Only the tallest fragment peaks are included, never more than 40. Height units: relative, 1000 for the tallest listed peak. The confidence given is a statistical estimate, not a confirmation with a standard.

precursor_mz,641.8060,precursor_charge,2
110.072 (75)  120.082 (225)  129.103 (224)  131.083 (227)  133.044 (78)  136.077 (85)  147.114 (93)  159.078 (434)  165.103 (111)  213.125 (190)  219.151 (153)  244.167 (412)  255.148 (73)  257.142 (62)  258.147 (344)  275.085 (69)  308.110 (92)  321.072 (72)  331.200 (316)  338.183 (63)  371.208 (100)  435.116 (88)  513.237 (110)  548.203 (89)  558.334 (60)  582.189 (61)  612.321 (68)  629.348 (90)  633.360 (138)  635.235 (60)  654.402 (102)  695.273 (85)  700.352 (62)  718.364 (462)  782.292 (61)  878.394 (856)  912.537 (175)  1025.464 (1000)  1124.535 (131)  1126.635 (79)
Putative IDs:
* SAVFC(cam)C(cam)NLSPK [99%]
Modified residues: carbamidomethylation on C5 and carbamidomethylation on C6 | Chemical formula: C54H87N15O17S2 | Monoisotopic mass: 1281.5846 Da | Precursor mass error: +10.0 ppm | Share of listed intensity explained: 76% | Cleavages seen: 8 of 10
Peak identities:
| m/z | ion |
|---|---|
| 147.114 | y1 |
| 244.167 | y2 |
| 331.200 | y3 |
| 558.334 | y5 |
| 718.364 | y6 |
| 878.394 | y7 |
| 1025.464 | y8 |
| 513.237 | y8^2 |
| 1124.535 | y9 |
| 159.078 | b2 |
| 258.147 | b3 |
| 129.103 | y1-H2O |
| 700.352 | y6-H2O |
| 131.083 | a2 |
| 275.085 | C(cam)N internal |
| 308.110 | FC(cam) internal |
| 321.072 | C(cam)C(cam) internal |
| 435.116 | C(cam)C(cam)N internal |
| 548.203 | C(cam)C(cam)NL internal |
| 582.189 | FC(cam)C(cam)N internal |
| 120.082 | immonium F |
| 133.044 | immonium C(cam) |

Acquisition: The peptides come from proteins digested with trypsin. The mass spectrometer used was Orbitrap Fusion Lumos, with HCD as the fragmentation method.